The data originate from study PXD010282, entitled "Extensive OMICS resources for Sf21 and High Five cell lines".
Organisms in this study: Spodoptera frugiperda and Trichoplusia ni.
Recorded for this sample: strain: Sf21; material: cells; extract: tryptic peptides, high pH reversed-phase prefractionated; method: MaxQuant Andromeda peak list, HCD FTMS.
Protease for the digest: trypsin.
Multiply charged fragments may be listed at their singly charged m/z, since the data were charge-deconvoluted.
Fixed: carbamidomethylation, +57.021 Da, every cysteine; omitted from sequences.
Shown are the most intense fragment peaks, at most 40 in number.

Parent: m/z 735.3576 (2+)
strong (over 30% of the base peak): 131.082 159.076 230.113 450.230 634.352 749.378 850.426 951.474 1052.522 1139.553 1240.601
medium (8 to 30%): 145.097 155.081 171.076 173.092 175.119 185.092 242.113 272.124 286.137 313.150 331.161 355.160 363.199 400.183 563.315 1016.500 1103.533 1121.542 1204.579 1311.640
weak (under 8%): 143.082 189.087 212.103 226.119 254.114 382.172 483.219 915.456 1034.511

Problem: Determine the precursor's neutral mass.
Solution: 1468.701 Da = 2 × (m/z − 1.00728).

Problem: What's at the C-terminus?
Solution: R = arginine.

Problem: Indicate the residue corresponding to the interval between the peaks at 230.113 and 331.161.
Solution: Subtraction gives 101.048, which matches the residue mass of threonine (T) (101.048).

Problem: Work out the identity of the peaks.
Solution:
175.119	y1 +R
363.199	y3 +ST
450.230	y4 +S
563.315	y5 +I
634.352	y6 +A
749.378	y7 +D
850.426	y8 +T
951.474	y9 +T
1052.522	y10 +T
1139.553	y11 +S
1240.601	y12 +T
1311.640	y13 +A
159.076	b2 +SA
230.113	b3 +A
331.161	b4 +T
1034.511	y10-H2O
1121.542	y11-H2O
212.103	b3-H2O
313.150	b4-H2O
400.183	b5-H2O
131.082	a2
143.082	int. AA
145.097	int. AT-CO
155.081	int. AT-H2O
171.076	int. TS-H2O
173.092	int. AT
189.087	int. TS

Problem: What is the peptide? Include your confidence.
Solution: SAATSTTTDAISSTR
How sure: firm, 99%